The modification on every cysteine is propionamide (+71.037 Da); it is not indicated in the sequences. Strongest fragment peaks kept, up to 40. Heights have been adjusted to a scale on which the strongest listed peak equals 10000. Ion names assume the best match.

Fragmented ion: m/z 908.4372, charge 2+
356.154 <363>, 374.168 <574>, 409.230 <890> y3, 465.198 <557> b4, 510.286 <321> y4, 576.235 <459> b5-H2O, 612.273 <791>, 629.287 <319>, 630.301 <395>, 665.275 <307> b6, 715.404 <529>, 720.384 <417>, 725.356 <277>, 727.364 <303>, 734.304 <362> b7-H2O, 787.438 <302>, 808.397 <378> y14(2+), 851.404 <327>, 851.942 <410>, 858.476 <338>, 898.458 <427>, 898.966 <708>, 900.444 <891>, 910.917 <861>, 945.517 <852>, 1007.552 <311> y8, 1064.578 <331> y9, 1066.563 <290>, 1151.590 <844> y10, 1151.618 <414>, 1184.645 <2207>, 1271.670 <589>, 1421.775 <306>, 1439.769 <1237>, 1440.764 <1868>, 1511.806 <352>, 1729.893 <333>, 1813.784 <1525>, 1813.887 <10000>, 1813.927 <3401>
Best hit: AEYTEASGPCILTPHR
Match confidence: 90%
PTMs: only the fixed ones
Molecular formula: C78H122N22O26S
Precursor error: -1.3 ppm
Intensity explained: 13%
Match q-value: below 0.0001
Source protein: 2-aminoethanethiol dioxygenase (ADO, Q96SZ5)
Location: 174-189
Taxon: Homo sapiens
Observed mass: 1814.860 Da
Stretches of unproven order: A1-E2, Y3-T4, E5-A6, P9-L12, P14-R16

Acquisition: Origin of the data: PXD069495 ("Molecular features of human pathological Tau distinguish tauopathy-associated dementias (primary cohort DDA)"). The analysed material came from Homo sapiens. Sample conditions: material: cerebral cortex; clinical group: Alzheimer disease; extract: sarkosyl-insoluble fraction. Protease for the digest: trypsin. Instrument = timsTOF Pro.